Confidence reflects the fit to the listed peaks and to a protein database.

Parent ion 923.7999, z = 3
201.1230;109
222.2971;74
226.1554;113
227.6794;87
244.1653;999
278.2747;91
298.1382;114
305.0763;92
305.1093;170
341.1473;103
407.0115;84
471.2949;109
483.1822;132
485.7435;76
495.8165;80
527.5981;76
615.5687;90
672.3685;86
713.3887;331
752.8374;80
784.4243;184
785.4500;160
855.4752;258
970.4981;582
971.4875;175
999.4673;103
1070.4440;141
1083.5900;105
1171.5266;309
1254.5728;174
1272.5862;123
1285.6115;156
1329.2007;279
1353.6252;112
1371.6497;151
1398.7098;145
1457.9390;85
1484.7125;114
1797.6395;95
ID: LASDAEAHGFTATVLDSLDAANQNLPK (prob. 90%)
Formula: C119H189N33O43
Calculated mass: 2768.3617 Da
Cleavages seen: 12 of 26
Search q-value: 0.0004
Protein's organism: Sordaria macrospora
Order taken from the database: L1-F10, T11-A12, D16-S17, N22-Q23, N24-L25, P26-K27
Matched peaks: 201.1230 = int(TV), 226.1554 = y2-H2O, 244.1653 = y2, 471.2949 = y4, 485.7435 = y9 2+, 713.3887 = y6, 784.4243 = y7, 855.4752 = y8, 970.4981 = y9, 999.4673 = b10, 1083.5900 = y10, 1171.5266 = b12, 1254.5728 = b13-H2O, 1272.5862 = b13, 1353.6252 = b14-H2O, 1371.6497 = b14, 1398.7098 = y13, 1484.7125 = b15

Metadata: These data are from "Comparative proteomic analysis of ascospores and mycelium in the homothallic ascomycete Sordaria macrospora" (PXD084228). The sample was taken from Sordaria macrospora. Experimental condition: genotype: wild type; medium: SWG medium. Digestion protease: trypsin. These are HCD spectra acquired on Q Exactive HF.